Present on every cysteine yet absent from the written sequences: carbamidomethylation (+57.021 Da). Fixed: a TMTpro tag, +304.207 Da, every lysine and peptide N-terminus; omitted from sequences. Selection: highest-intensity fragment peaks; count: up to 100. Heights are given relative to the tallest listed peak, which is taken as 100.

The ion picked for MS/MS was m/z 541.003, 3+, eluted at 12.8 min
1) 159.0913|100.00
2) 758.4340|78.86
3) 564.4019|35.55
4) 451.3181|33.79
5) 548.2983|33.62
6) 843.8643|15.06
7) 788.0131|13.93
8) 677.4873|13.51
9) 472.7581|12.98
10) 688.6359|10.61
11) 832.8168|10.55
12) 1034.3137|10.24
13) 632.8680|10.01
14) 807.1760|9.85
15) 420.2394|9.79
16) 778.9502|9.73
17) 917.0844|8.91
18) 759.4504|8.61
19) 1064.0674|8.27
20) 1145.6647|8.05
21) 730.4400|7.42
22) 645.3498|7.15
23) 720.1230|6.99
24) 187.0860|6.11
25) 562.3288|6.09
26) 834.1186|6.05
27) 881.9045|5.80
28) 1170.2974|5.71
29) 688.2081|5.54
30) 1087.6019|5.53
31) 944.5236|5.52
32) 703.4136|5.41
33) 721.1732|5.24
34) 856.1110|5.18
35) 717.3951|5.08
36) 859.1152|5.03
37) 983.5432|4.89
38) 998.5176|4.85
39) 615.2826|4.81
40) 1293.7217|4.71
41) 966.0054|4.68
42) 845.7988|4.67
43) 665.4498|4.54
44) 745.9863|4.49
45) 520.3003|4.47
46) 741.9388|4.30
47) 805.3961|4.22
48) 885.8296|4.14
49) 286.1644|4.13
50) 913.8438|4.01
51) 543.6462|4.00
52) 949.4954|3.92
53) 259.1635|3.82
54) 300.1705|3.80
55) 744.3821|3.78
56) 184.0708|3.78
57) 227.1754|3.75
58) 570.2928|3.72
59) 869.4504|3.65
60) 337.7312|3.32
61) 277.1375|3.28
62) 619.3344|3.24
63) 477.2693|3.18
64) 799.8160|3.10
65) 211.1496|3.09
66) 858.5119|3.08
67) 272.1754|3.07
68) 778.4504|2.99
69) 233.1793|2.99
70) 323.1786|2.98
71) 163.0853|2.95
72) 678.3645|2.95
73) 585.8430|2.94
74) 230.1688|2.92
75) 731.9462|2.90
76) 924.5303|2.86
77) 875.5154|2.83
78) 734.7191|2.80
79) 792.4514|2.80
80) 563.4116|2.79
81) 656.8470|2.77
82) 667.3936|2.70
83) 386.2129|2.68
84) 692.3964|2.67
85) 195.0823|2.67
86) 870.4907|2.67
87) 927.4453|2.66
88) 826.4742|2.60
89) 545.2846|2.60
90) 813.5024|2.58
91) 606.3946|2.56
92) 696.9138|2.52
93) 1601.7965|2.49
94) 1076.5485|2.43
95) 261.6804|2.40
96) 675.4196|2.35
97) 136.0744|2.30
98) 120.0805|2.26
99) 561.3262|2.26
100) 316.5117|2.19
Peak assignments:
immonium W	159.0913
b5	758.4340
y2	564.4019
y1	451.3181
b3	548.2983
y3	677.4873
b1	420.2394
a5	730.4400
b4	645.3498
a3	520.3003
LW internal	300.1705
LL internal	227.1754
LW-CO internal	272.1754
Putative peptide: DGAPLWLLK
How sure: firm, 99%
PTMs: only the fixed ones
Calculated monoisotopic mass: 1619.9896 Da
Intensity explained: 45%
Bond coverage: 7 of 8
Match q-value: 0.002
Species: Homo sapiens
Neutral mass: 1619.987 Da
Termini: one end was not made by the enzyme
Residues whose order the peaks leave open: G2-A3

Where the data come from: The sample originates from Homo sapiens. Conditions of this sample: run type: fraction series; material: spinal cord tissue; extract: high-pH reversed-phase peptide fraction; fraction: 23. Digestion of the proteins employed trypsin. Spectra were recorded on Orbitrap Astral using HCD fragmentation.